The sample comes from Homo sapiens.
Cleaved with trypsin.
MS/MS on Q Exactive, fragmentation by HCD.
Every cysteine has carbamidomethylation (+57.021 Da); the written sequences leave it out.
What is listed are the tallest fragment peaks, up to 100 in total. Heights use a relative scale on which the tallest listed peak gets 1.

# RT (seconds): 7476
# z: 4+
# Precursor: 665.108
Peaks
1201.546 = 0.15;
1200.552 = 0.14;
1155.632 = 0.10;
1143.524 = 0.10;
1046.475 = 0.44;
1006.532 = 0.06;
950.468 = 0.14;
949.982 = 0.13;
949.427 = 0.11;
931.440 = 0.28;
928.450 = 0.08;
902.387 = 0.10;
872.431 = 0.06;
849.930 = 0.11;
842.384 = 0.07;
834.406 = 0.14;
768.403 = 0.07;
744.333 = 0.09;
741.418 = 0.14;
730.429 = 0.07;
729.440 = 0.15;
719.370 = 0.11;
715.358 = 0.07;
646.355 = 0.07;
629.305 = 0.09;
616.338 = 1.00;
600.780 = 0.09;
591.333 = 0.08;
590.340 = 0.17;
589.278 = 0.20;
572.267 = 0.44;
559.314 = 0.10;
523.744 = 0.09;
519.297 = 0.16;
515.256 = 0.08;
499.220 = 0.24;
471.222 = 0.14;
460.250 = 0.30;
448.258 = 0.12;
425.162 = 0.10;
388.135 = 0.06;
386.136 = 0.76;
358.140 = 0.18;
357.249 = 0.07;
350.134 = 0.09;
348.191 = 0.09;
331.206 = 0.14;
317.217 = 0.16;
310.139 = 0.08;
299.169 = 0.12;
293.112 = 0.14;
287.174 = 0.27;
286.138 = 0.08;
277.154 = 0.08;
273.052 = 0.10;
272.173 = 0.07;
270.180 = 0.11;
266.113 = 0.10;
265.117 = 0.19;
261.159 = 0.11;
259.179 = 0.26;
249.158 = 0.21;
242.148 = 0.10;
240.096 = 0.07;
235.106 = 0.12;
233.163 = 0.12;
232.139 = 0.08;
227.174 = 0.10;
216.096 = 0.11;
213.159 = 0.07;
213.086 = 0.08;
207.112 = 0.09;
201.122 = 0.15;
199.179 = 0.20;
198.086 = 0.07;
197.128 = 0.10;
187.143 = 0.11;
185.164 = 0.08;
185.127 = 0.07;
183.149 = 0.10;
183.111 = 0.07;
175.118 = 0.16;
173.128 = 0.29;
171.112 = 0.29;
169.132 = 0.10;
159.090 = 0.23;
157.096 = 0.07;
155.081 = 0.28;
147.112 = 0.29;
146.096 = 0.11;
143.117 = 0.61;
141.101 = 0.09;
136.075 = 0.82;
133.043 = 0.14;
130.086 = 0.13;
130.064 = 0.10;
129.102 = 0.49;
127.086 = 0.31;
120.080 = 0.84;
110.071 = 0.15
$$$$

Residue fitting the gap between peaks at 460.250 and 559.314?
The spacing of 99.064 matches valine (V), whose residue mass is 99.068.

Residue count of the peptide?
24 residues long.

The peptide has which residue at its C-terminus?
R, arginine.

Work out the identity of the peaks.
  175.118 y1 +R
  232.139 y2 +G
  331.206 y3 +V
  460.250 y4 +E
  559.314 y5 +V
  616.338 y6 +G
  1155.632 y11
  768.403 y14 2+ +NEH
  849.930 y15 2+ +Y
  949.982 y17 2+ +SI
  1006.532 y18 2+ +L
  171.112 b2 +GI
  299.169 b3 +Q
  646.355 b6 +SFL
  515.256 b5-H2O
  741.418 b7-H2O
  143.117 a2
  270.180 internal-IGV
  286.138 internal-GVE
  348.191 internal-SFL
  110.071 Imm-H
  120.080 Imm-F
  136.075 Imm-Y

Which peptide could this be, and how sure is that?
GIQSFLLSIYNEHGIQQIGVEVGR [high]

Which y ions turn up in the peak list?
y1, y2, y3, y4, y5, y6, y11, y14, y15, y17 and y18.